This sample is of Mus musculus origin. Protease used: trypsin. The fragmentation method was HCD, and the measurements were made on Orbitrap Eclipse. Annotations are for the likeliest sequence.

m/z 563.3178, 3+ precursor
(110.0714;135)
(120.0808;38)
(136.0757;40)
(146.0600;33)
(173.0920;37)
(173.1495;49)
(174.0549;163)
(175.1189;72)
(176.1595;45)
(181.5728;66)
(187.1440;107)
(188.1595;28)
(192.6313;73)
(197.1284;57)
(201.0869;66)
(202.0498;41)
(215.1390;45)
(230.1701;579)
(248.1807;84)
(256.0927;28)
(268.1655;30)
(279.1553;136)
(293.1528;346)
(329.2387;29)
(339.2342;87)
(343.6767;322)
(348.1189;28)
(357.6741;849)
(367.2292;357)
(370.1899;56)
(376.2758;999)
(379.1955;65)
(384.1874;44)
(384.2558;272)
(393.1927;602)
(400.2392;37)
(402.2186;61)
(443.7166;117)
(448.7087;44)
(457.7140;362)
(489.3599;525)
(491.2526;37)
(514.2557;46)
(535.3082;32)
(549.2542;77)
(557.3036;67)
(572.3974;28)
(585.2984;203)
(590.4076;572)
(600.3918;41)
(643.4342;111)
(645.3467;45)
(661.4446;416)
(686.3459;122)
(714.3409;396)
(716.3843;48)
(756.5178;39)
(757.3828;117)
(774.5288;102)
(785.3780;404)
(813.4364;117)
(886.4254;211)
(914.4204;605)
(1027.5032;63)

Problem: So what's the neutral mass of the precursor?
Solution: Evaluating 3 × (m/z − 1.00728) gives 1686.932 Da.

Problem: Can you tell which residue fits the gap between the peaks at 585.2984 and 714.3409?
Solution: A difference of 129.0425 is observed; it matches glutamate (E), residue mass 129.0426.

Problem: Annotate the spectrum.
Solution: 376.28 y1 | 489.36 y2 | 590.41 y3 | 661.44 y4 | 774.53 y5 | 367.23 b1 | 585.30 b2 | 293.15 b2++ | 714.34 b3 | 357.67 b3++ | 785.38 b4 | 393.19 b4++ | 914.42 b5 | 457.71 b5++ | 1027.50 b6 | 514.26 b6++ | 572.40 y3-H2O | 643.43 y4-H2O | 756.52 y5-H2O | 384.19 b4-H2O++ | 448.71 b5-H2O++ | 339.23 a1 | 557.30 a2 | 686.35 a3 | 757.38 a4 | 886.43 a5 | 173.09 int. AT | 187.14 int. TL-CO | 197.13 int. TL-H2O | 201.09 int. EA | 215.14 int. TL | 348.12 int. W[Dioxidation]E | 110.07 H immonium | 230.17 cleaved tag

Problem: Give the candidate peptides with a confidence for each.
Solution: [TMT6plex]-HW[Dioxidation]EAELATLK[TMT6plex] - 90%

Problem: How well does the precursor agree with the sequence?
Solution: That is an error of -1.8 ppm, since the calculated m/z is 563.3188.

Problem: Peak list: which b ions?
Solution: b1, b2, b3, b4, b5 and b6.

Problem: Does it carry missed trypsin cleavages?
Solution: The peptide contains none.